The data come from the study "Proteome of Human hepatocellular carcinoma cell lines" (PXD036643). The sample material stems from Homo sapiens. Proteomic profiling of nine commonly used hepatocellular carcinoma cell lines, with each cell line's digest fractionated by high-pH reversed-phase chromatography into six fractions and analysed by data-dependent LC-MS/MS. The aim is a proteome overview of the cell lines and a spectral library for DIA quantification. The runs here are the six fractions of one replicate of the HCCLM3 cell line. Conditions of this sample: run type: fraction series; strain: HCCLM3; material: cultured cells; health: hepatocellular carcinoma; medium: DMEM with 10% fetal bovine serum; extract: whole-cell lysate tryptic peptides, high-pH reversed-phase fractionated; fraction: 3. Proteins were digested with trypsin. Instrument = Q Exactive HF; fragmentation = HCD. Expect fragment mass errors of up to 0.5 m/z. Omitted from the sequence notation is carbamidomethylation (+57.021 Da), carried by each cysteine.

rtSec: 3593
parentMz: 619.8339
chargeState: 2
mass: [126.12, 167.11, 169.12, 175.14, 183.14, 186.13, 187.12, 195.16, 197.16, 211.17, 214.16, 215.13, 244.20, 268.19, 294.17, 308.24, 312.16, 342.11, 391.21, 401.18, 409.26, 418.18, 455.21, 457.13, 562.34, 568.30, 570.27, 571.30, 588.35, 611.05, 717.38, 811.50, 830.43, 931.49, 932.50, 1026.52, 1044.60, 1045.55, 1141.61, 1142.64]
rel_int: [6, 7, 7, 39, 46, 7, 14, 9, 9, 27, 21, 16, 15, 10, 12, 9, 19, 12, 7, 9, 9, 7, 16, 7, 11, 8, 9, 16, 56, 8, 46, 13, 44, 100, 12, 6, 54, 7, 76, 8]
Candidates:
- NVVTREHLDR, 0.70
- TLEARERAHR, 0.10
More than one sequence is compatible with the scan.
Observed mass: 1237.653 Da
Fragment annotation for the first candidate: 175.14 = y1, 186.13 = a2, 197.16 = b2-NH3, 214.16 = b2, 570.27 = b5, 611.05 = precursor-H2O++, 931.49 = b8-H2O